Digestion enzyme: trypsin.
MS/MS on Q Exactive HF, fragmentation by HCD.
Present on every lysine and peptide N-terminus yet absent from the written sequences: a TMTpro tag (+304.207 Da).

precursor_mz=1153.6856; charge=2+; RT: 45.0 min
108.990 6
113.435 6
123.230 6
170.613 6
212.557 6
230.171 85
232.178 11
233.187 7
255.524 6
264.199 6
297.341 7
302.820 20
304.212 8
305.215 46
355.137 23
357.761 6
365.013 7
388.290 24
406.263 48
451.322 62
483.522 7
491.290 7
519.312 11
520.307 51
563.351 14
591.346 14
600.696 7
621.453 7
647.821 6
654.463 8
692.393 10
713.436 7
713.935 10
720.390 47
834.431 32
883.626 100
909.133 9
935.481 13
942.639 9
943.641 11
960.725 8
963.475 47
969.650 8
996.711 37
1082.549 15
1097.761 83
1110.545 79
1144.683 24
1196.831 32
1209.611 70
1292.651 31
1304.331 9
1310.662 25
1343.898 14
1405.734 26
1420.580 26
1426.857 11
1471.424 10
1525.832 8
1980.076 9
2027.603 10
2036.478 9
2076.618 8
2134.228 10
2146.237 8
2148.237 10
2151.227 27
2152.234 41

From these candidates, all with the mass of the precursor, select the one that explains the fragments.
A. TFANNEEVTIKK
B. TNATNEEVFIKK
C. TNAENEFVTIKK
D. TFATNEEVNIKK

Best fit: C
Counting the matched b and y ions gives 9 for A, 9 for B, 15 for C and 5 for D.

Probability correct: 0.99
What each peak is:
* 305.215 = tag ion
* 406.263 = b1
* 451.322 = y1
* 520.307 = b2
* 563.351 = a3
* 591.346 = b3
* 692.393 = a4
* 720.390 = b4
* 834.431 = b5
* 883.626 = y2
* 935.481 = a6
* 963.475 = b6
* 996.711 = y3
* 1082.549 = a7
* 1097.761 = y4
* 1110.545 = b7
* 1144.683 = precursor-H2O^2
* 1196.831 = y5
* 1209.611 = b8
* 1292.651 = b9-H2O
* 1310.662 = b9
* 1343.898 = y6
* 1405.734 = b10-H2O